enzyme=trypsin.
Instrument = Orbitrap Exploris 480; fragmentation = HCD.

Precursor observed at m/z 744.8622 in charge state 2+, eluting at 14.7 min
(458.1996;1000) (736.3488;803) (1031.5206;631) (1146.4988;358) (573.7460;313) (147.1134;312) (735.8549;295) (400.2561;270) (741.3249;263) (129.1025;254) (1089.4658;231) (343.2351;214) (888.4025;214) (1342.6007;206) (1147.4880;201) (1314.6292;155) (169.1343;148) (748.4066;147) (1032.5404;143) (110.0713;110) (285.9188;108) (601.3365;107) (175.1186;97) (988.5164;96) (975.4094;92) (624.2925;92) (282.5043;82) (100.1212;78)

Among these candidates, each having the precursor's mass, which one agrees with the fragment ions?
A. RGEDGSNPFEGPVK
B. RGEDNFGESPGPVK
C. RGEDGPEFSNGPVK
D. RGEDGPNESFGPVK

Answer: C

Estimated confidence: 0.98
Fragment assignments:
458.1996: b4
736.3488: precursor-NH3 2+
1031.5206: y10
1146.4988: b11
573.7460: b11 2+
147.1134: y1
735.8549: precursor-H2O 2+
400.2561: y4
741.3249: b7
129.1025: y1-H2O
1089.4658: b10
343.2351: y3
1342.6007: b13
748.4066: y7
601.3365: y6
975.4094: b9